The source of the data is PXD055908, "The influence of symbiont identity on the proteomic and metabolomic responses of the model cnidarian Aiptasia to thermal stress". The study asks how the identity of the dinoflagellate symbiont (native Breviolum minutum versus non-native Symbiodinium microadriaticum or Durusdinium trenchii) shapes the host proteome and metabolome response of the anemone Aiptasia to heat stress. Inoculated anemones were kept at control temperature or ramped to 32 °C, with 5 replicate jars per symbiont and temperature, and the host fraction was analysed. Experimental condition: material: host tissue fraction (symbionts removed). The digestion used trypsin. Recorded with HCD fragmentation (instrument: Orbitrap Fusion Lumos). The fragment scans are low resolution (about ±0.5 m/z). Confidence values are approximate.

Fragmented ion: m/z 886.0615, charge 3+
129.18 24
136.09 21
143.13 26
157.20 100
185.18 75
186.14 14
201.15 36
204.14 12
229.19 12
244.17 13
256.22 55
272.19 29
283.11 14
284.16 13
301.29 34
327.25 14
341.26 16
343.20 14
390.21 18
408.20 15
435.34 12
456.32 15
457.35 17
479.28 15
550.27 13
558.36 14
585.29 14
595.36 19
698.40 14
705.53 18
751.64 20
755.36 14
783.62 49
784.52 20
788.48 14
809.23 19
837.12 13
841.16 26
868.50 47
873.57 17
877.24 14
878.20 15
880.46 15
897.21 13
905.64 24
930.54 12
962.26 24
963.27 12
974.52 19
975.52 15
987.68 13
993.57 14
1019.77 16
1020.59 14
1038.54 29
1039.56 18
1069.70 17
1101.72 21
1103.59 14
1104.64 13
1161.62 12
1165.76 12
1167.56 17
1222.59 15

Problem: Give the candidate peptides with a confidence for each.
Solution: {"AIAAEYDIEDGPDEEGEM[+15.9949]FTRPGK": "99%"}

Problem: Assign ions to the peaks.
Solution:
- y1-H2O, 129.18
- immonium Y, 136.09
- a2, 157.20
- b2, 185.18
- y2, 204.14
- b3, 256.22
- y3, 301.29
- b4, 327.25
- b5, 456.32
- y4, 457.35
- y5, 558.36
- y6, 705.53
- y14(2+), 783.62
- y15(2+), 841.16
- p-H2O(3+), 880.46
- y16(2+), 905.64
- y17(2+), 962.26
- y18(2+), 1019.77
- y9, 1038.54
- y9 13C, 1039.56
- y20(2+), 1165.76
- y10, 1167.56

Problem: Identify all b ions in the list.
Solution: b2, b3, b4 and b5.

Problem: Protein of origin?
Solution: Cytochrome c1, heme protein, mitochondrial (A0A913WXL9), residues 128 to 151; it is shared, with other genes numbering 1.